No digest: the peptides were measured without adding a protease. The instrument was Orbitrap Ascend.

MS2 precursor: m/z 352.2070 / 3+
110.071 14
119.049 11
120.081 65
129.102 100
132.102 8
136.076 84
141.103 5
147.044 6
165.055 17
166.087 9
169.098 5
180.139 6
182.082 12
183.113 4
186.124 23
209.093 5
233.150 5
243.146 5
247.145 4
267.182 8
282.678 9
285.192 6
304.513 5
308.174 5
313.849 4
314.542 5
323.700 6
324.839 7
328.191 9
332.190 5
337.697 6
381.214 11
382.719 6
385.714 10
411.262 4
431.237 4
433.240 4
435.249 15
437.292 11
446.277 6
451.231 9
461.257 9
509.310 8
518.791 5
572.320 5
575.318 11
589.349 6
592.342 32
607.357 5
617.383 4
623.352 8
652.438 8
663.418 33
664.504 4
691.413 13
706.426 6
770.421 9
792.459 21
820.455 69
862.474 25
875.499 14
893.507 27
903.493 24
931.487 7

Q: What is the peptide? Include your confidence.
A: GKVFNKKAY (99%)

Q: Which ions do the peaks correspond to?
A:
  136.076 Y immonium
  120.081 F immonium
  186.124 b2
  435.249 y7 2+
  182.082 y1
  381.214 y3
  385.714 y6 2+
  770.421 y6
  267.182 b3-H2O
  623.352 y5
  509.310 y4
  285.192 b3
  169.098 b2-NH3